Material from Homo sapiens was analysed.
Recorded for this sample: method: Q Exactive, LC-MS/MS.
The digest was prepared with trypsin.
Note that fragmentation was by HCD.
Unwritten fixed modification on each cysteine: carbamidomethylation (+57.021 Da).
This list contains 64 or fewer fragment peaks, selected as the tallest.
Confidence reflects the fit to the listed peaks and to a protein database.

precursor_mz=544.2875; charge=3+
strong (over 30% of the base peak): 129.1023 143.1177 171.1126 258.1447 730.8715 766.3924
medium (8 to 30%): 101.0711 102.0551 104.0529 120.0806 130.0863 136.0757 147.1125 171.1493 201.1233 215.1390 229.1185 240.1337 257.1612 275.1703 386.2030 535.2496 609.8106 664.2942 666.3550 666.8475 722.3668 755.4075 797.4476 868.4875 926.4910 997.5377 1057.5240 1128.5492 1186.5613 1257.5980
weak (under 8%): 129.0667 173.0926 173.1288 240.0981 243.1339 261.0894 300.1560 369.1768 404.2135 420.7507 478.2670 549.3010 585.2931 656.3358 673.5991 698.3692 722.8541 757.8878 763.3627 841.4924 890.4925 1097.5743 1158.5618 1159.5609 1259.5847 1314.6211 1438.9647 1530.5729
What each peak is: {"imm Q": 101.0711, "imm E": 102.0551, "imm M": 104.0529, "y1-H2O": 129.1023, "y1-NH3": 130.0863, "a2": 143.1177, "y1": 147.1125, "b2": 171.1126, "internal DL-CO": 201.1233, "internal EL-CO": 215.1390, "internal DL": 229.1185, "internal EL": 243.1339, "y2-H2O": 257.1612, "y2-NH3": 258.1447, "internal EM": 261.0894, "y2": 275.1703, "b3": 300.1560, "y3-H2O": 386.2030, "y3": 404.2135, "y4": 535.2496, "y10++": 609.8106, "y5": 664.2942, "y11++": 666.3550, "y12-NH3++": 722.3668, "y12++": 730.8715, "b7": 755.4075, "y13-NH3++": 757.8878, "y6": 763.3627, "y13++": 766.3924, "b8": 868.4875}
Peptide call: VAELARDLVEMEQK (confident, 99%)
Bond coverage: 11 of 13; Species: Homo sapiens; Precursor neutral mass: 1629.841 Da